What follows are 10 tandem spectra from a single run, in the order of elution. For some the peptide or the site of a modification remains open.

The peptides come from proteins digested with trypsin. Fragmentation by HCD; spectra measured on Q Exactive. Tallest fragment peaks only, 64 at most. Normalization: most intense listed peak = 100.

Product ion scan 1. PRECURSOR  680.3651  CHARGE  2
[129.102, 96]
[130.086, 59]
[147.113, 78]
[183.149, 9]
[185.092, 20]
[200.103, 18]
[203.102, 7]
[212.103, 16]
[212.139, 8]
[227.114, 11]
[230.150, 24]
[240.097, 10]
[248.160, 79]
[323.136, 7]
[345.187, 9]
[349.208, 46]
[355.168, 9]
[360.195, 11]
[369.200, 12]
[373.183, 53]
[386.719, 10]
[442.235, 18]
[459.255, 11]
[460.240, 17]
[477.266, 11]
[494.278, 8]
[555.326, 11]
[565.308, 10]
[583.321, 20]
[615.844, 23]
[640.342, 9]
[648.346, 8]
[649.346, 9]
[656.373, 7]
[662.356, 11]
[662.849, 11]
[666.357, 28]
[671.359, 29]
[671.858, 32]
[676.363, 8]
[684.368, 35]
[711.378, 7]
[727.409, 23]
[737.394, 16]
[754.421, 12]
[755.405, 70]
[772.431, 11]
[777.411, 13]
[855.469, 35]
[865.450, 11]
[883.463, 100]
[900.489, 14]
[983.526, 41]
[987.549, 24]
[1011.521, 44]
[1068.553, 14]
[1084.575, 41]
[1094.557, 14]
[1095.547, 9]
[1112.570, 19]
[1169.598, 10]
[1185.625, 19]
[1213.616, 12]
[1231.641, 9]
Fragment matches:
| m/z | ion |
|---|---|
| 147.113 | y1 |
| 248.160 | y2 |
| 349.208 | y3 |
| 477.266 | y4 |
| 676.363 | y6 |
| 777.411 | y7 |
| 987.549 | y9 |
| 494.278 | y9++ |
| 615.844 | y11++ |
| 373.183 | b3 |
| 583.321 | b5 |
| 684.368 | b6 |
| 755.405 | b7 |
| 883.463 | b8 |
| 442.235 | b8++ |
| 1011.521 | b9 |
| 1112.570 | b10 |
| 1213.616 | b11 |
| 129.102 | y1-H2O |
| 130.086 | y1-NH3 |
| 230.150 | y2-H2O |
| 459.255 | y4-H2O |
| 460.240 | y4-NH3 |
| 565.308 | b5-H2O |
| 666.357 | b6-H2O |
| 737.394 | b7-H2O |
| 369.200 | b7-H2O++ |
| 865.450 | b8-H2O |
| 1094.557 | b10-H2O |
| 1095.547 | b10-NH3 |
| 345.187 | a3 |
| 555.326 | a5 |
| 656.373 | a6 |
| 727.409 | a7 |
| 855.469 | a8 |
| 983.526 | a9 |
| 1084.575 | a10 |
| 1185.625 | a11 |
| 671.359 | parent-H2O++ |
| 671.858 | parent-NH3++ |
| 185.092 | internal-TT-H2O |
| 200.103 | internal-AQ |
| 203.102 | internal-TT |
Candidate sequences:
1. ESRPLTAQQTTK (75%)

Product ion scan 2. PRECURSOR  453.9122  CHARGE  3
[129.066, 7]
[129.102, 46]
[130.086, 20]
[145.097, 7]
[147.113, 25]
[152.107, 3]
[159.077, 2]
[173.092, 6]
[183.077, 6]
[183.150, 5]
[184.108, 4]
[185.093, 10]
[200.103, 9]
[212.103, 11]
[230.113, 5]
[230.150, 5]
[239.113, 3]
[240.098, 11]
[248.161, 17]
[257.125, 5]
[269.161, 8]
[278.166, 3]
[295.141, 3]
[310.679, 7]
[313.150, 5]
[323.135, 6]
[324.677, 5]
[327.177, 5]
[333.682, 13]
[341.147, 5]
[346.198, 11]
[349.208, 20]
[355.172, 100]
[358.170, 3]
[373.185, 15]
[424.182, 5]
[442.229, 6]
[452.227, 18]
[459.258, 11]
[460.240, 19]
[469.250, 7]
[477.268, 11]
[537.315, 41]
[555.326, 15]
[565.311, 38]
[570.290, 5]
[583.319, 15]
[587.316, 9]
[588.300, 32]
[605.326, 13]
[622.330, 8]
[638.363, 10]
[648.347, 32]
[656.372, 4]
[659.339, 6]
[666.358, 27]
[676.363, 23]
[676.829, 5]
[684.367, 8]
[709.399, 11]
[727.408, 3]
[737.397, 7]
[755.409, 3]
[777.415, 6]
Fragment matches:
| m/z | ion |
|---|---|
| 147.113 | y1 |
| 248.161 | y2 |
| 349.208 | y3 |
| 477.268 | y4 |
| 605.326 | y5 |
| 676.363 | y6 |
| 777.415 | y7 |
| 373.185 | b3 |
| 583.319 | b5 |
| 684.367 | b6 |
| 755.409 | b7 |
| 442.229 | b8++ |
| 129.102 | y1-H2O |
| 130.086 | y1-NH3 |
| 230.150 | y2-H2O |
| 459.258 | y4-H2O |
| 460.240 | y4-NH3 |
| 587.316 | y5-H2O |
| 588.300 | y5-NH3 |
| 659.339 | y6-NH3 |
| 355.172 | b3-H2O |
| 452.227 | b4-H2O |
| 565.311 | b5-H2O |
| 666.358 | b6-H2O |
| 333.682 | b6-H2O++ |
| 737.397 | b7-H2O |
| 555.326 | a5 |
| 656.372 | a6 |
| 727.408 | a7 |
| 145.097 | internal-TA-CO |
| 173.092 | internal-TA |
| 200.103 | internal-AQ |
| 212.103 | internal-QT-H2O |
| 230.113 | internal-QT |
| 257.125 | internal-QQ |
| 358.170 | internal-QQT |
Candidate sequences:
1. ESRPLTAQQTTK (75%)

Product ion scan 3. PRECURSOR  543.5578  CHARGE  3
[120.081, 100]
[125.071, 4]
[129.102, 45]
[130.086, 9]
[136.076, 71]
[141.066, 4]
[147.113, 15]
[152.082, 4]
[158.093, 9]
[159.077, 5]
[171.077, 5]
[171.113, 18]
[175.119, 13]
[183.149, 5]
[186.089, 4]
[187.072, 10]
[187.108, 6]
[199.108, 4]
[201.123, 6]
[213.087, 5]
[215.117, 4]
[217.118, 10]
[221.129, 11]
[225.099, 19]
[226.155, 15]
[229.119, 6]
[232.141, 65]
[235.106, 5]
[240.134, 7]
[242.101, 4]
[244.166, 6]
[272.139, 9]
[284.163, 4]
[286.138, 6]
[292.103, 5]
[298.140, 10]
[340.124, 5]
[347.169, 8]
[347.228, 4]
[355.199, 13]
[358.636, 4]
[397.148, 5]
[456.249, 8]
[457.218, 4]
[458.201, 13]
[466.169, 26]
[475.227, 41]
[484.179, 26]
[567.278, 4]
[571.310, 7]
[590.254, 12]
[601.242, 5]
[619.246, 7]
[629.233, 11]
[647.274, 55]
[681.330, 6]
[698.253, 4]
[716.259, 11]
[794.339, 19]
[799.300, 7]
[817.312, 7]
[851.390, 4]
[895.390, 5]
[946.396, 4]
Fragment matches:
| m/z | ion |
|---|---|
| 175.119 | y1 |
| 232.141 | y2 |
| 347.169 | y3 |
| 475.227 | y4 |
| 590.254 | y5 |
| 647.274 | y6 |
| 794.339 | y7 |
| 895.390 | y8 |
| 225.099 | b2 |
| 340.124 | b3 |
| 397.148 | b4 |
| 484.179 | b5 |
| 158.093 | y1-NH3 |
| 215.117 | y2-NH3 |
| 457.218 | y4-H2O |
| 458.201 | y4-NH3 |
| 466.169 | b5-H2O |
| 629.233 | b6-H2O |
| 716.259 | b7-H2O |
| 358.636 | b7-H2O++ |
| 817.312 | b8-H2O |
| 120.081 | immonium F |
| 136.076 | immonium Y |
Candidate sequences:
1. HSDGSYSTFGDQN[Deamidated]GR (99%)
Modified residues: deamidation on N13
Formula: C66H93N21O28
Share of listed intensity explained: 62%
Bonds covered: 12 of 14

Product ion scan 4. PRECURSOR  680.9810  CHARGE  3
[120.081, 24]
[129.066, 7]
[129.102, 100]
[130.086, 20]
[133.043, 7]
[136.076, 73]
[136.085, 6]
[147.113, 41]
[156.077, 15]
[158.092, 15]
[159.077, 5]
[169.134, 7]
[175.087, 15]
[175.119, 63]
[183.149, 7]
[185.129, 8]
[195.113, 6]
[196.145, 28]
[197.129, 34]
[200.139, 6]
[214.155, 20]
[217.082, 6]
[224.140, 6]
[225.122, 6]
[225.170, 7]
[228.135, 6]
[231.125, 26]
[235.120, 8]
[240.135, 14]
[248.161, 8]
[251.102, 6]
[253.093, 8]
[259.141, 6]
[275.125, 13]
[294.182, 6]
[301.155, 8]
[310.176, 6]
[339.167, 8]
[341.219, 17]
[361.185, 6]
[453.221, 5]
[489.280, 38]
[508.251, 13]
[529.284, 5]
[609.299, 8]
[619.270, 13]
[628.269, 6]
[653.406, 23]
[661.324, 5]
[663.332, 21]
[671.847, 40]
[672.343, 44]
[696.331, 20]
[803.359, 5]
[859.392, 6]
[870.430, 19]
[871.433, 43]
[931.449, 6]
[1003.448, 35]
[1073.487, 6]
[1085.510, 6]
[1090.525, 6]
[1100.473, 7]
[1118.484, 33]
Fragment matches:
| m/z | ion |
|---|---|
| 175.119 | y1 |
| 361.185 | y3 |
| 508.251 | y4 |
| 609.299 | y5 |
| 696.331 | y6 |
| 859.392 | y7 |
| 1003.448 | y9 |
| 1118.484 | y10 |
| 628.269 | y11++ |
| 158.092 | y1-NH3 |
| 1100.473 | y10-H2O |
| 619.270 | y11-H2O++ |
| 224.140 | b2-H2O |
| 225.122 | b2-NH3 |
| 339.167 | b3-H2O |
| 453.221 | b7-NH3++ |
| 214.155 | a2 |
| 120.081 | immonium F |
| 136.076 | immonium Y |
Candidate sequences:
1. QLN[Deamidated]YKHHDGSYSTFGER isolated at M+1 (85%)
Modified residues: deamidation on N3
Formula: C89H126N26O30
Share of listed intensity explained: 34%
Bonds covered: 9 of 16

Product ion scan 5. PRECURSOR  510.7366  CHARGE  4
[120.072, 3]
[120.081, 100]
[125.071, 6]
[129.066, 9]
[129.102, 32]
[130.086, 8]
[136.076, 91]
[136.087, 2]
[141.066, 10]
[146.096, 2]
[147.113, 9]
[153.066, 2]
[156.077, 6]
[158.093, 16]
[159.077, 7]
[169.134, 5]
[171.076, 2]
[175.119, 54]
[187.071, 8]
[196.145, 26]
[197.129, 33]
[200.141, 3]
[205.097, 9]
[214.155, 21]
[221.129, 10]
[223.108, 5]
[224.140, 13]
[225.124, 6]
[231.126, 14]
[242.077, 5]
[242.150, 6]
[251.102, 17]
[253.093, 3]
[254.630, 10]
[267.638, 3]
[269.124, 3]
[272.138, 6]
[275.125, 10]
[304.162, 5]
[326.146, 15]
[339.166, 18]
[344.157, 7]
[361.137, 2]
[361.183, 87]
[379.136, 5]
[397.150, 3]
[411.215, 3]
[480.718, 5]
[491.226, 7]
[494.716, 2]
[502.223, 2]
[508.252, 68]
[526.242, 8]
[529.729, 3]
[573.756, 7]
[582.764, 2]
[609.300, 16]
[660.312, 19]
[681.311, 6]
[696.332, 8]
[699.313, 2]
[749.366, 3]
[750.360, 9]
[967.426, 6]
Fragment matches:
| m/z | ion |
|---|---|
| 175.119 | y1 |
| 304.162 | y2 |
| 361.183 | y3 |
| 508.252 | y4 |
| 254.630 | y4++ |
| 609.300 | y5 |
| 696.332 | y6 |
| 502.223 | y9++ |
| 242.150 | b2 |
| 158.093 | y1-NH3 |
| 344.157 | y3-NH3 |
| 491.226 | y4-NH3 |
| 224.140 | b2-H2O |
| 225.124 | b2-NH3 |
| 339.166 | b3-H2O |
| 582.764 | b10-NH3++ |
| 214.155 | a2 |
| 159.077 | internal-GE-CO |
| 187.071 | internal-GE |
| 205.097 | internal-FG |
| 223.108 | internal-SY-CO |
| 251.102 | internal-SY |
| 253.093 | internal-HD |
| 275.125 | internal-HH |
| 397.150 | internal-HDGS |
| 120.081 | immonium F |
| 136.076 | immonium Y |
Candidate sequences:
1. QLN[Deamidated]YKHHDGSYSTFGER (85%)
Modified residues: deamidation on N3
Formula: C89H126N26O30
Share of listed intensity explained: 67%
Bonds covered: 8 of 16

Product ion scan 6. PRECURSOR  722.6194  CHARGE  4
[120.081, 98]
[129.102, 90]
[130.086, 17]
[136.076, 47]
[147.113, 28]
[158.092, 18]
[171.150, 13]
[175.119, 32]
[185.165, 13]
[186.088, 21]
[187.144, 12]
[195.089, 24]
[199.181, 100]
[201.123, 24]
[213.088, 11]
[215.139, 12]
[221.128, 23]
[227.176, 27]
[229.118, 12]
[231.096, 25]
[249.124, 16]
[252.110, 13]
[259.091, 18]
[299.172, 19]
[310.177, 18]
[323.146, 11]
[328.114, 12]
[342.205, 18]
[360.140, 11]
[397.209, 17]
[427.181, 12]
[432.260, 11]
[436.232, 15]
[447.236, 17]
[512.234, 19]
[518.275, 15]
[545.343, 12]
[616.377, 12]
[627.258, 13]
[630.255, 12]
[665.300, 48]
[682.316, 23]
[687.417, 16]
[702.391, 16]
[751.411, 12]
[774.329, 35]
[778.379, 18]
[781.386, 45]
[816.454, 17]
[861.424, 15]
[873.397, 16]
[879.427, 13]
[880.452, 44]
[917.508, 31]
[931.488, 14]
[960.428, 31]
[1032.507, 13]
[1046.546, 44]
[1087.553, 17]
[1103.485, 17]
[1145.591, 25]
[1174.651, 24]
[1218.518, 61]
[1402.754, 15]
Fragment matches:
| m/z | ion |
|---|---|
| 175.119 | y1 |
| 432.260 | y3 |
| 545.343 | y4 |
| 616.377 | y5 |
| 687.417 | y6 |
| 816.454 | y7 |
| 917.508 | y8 |
| 1046.546 | y9 |
| 1174.651 | y10 |
| 1402.754 | y12 |
| 751.411 | y13++ |
| 880.452 | y15++ |
| 195.089 | b2 |
| 252.110 | b3 |
| 323.146 | b4 |
| 436.232 | b5 |
| 665.300 | b7 |
| 778.379 | b8 |
| 879.427 | b9 |
| 781.386 | b22+++ |
| 158.092 | y1-NH3 |
| 861.424 | b9-H2O |
| 299.172 | internal-ALN |
| 360.140 | internal-TEE |
| 120.081 | immonium F |
Candidate sequences:
1. GHGALNDLTFTEEVDLKETEAALKER isolated at M+1 (99%)
Modified residues: none
Formula: C124H200N34O45
Share of listed intensity explained: 40%
Bonds covered: 19 of 25

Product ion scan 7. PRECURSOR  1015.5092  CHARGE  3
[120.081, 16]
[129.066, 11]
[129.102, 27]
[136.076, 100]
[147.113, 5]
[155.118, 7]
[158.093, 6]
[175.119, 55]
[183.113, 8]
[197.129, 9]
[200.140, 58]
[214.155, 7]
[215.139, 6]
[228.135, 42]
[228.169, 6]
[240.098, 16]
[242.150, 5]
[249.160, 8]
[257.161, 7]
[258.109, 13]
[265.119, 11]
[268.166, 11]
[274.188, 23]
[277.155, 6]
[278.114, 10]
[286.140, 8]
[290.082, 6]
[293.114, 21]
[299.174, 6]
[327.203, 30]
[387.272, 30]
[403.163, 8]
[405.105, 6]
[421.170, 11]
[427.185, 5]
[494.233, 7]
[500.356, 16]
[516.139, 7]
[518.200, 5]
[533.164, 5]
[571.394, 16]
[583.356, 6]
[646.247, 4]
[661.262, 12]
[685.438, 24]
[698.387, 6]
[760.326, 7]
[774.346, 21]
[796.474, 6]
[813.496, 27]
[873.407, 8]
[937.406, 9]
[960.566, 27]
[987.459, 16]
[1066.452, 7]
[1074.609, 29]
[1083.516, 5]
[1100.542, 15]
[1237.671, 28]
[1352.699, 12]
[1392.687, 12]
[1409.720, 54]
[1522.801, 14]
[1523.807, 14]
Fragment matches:
| m/z | ion |
|---|---|
| 175.119 | y1 |
| 274.188 | y2 |
| 387.272 | y3 |
| 500.356 | y4 |
| 571.394 | y5 |
| 685.438 | y6 |
| 813.496 | y7 |
| 960.566 | y8 |
| 1074.609 | y9 |
| 1237.671 | y10 |
| 1352.699 | y11 |
| 1409.720 | y12 |
| 1522.801 | y13 |
| 228.135 | b2 |
| 327.203 | b3 |
| 583.356 | b5 |
| 698.387 | b6 |
| 987.459 | b8 |
| 494.233 | b8++ |
| 1100.542 | b9 |
| 158.093 | y1-NH3 |
| 257.161 | y2-NH3 |
| 796.474 | y7-NH3 |
| 1392.687 | y12-NH3 |
| 1083.516 | b9-NH3 |
| 200.140 | a2 |
| 214.155 | internal-QL-CO |
| 240.098 | internal-EQ-H2O |
| 242.150 | internal-QL |
| 249.160 | internal-LY-CO |
| 258.109 | internal-EQ |
| 265.119 | internal-YE-CO |
| 277.155 | internal-LY |
| 278.114 | internal-YN |
| 286.140 | internal-LGD |
| 290.082 | internal-C[Carbamidomethyl]E |
| 293.114 | internal-YE |
| 299.174 | internal-QLG |
| 403.163 | internal-C[Carbamidomethyl]EL |
| 421.170 | internal-YEQ |
| 533.164 | internal-QN[Deamidated]C[Carbamidomethyl]E |
| 120.081 | immonium F |
| 136.076 | immonium Y |
| 1523.807 | y13 M+1 |
Candidate sequences:
1. NLVKQN[Deamidated]C[Carbamidomethyl]ELYEQLGDYNFQNALLVR isolated at M+2 (90%)
Modified residues: deamidation on N6 and carbamidomethylation on C7
Formula: C134H208N36O43S
Share of listed intensity explained: 82%
Bonds covered: 19 of 24

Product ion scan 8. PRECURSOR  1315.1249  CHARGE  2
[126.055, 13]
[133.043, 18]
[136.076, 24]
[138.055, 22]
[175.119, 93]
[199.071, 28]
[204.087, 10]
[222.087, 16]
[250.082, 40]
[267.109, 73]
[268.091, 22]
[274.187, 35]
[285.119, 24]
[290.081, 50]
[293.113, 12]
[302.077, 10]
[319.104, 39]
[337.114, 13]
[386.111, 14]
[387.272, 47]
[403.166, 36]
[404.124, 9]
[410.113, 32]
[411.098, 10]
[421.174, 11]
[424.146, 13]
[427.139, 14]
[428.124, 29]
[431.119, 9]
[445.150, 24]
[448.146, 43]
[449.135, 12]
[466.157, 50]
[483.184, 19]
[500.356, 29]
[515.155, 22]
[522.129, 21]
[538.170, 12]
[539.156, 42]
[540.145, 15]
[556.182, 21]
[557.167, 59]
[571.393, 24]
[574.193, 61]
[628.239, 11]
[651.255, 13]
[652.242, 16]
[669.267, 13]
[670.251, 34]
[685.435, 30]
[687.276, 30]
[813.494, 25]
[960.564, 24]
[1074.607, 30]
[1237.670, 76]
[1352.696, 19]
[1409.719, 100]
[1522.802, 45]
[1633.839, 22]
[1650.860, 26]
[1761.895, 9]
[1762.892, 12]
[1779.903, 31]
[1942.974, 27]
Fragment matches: none
Candidate sequences: not identified

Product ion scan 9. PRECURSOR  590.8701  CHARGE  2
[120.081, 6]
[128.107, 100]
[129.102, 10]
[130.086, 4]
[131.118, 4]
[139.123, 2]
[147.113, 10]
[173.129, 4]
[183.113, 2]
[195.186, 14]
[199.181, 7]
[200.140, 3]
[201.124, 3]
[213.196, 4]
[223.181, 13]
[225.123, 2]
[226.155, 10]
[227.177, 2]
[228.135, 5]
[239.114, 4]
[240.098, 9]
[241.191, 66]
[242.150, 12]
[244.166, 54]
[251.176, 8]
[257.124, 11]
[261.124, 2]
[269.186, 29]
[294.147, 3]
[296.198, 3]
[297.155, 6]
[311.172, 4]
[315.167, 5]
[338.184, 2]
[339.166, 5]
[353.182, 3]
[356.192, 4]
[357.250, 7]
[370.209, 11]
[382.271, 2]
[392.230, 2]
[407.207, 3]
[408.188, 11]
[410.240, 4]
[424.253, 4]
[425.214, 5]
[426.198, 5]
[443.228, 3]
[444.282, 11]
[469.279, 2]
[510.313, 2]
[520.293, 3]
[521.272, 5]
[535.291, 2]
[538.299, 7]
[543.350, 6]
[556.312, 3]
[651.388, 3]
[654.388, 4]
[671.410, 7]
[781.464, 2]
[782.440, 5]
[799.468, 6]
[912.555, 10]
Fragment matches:
| m/z | ion |
|---|---|
| 147.113 | y1 |
| 244.166 | y2 |
| 357.250 | y3 |
| 444.282 | y4 |
| 543.350 | y5 |
| 671.410 | y6 |
| 799.468 | y7 |
| 912.555 | y8 |
| 269.186 | b2 |
| 382.271 | b3 |
| 129.102 | y1-H2O |
| 130.086 | y1-NH3 |
| 226.155 | y2-H2O |
| 654.388 | y6-NH3 |
| 781.464 | y7-H2O |
| 782.440 | y7-NH3 |
| 251.176 | b2-H2O |
| 128.107 | a1 |
| 241.191 | a2 |
| 173.129 | internal-SL-CO |
| 183.113 | internal-SL-H2O |
| 199.181 | internal-LL-CO |
| 200.140 | internal-QV-CO |
| 201.124 | internal-SL |
| 227.177 | internal-LL |
| 228.135 | internal-QV |
| 242.150 | internal-LQ |
| 257.124 | internal-QQ |
| 297.155 | internal-QVS-H2O |
| 315.167 | internal-QVS |
| 356.192 | internal-QQV |
| 370.209 | internal-LQQ |
| 443.228 | internal-QQVS |
| 469.279 | internal-LQQV |
Candidate sequences:
1. [Acetyl]-LLLQQVSLPK (85%)
Modified residues: acetylation on the N-terminus
Formula: C55H97N13O15
Share of listed intensity explained: 75%
Bonds covered: 8 of 9

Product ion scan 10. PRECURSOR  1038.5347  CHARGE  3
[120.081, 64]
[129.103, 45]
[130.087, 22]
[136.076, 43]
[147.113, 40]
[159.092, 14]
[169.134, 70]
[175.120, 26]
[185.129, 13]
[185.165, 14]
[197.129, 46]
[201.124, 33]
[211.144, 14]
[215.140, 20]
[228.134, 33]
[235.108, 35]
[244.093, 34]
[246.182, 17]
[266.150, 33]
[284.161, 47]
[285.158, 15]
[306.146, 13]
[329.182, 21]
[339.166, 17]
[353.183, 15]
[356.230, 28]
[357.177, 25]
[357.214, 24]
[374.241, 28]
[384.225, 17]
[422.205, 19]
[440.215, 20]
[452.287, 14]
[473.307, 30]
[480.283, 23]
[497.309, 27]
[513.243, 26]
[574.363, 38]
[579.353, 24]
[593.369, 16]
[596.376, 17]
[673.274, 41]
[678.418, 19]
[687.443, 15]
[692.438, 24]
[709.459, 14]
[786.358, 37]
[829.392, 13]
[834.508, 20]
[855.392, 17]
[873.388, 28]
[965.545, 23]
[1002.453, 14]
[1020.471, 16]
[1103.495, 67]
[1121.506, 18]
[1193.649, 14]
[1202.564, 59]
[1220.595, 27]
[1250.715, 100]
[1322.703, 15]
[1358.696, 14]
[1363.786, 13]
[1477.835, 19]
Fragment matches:
| m/z | ion |
|---|---|
| 147.113 | y1 |
| 246.182 | y2 |
| 374.241 | y3 |
| 473.307 | y4 |
| 574.363 | y5 |
| 687.443 | y6 |
| 834.508 | y7 |
| 965.545 | y8 |
| 1193.649 | y10 |
| 1322.703 | y11 |
| 513.243 | b4 |
| 673.274 | b5 |
| 786.358 | b6 |
| 873.388 | b7 |
| 1020.471 | b8 |
| 1121.506 | b9 |
| 1220.595 | b10 |
| 129.103 | y1-H2O |
| 130.087 | y1-NH3 |
| 356.230 | y3-H2O |
| 357.214 | y3-NH3 |
| 855.392 | b7-H2O |
| 1002.453 | b8-H2O |
| 1103.495 | b9-H2O |
| 1202.564 | b10-H2O |
| 201.124 | a2 |
| 169.134 | internal-VP-CO |
| 197.129 | internal-VP |
| 215.140 | internal-LT |
| 228.134 | internal-VQ |
| 235.108 | internal-SF |
| 266.150 | internal-PVS-H2O |
| 284.161 | internal-PVS |
| 329.182 | internal-TVQ |
| 120.081 | immonium F |
Candidate sequences:
1. DLFHC[Carbamidomethyl]ISFTVPVSSSIEEVMFLTVQVK isolated at M+1 (99%)
Modified residues: carbamidomethylation on C5
Formula: C142H222N32O42S2
Share of listed intensity explained: 64%
Bonds covered: 17 of 26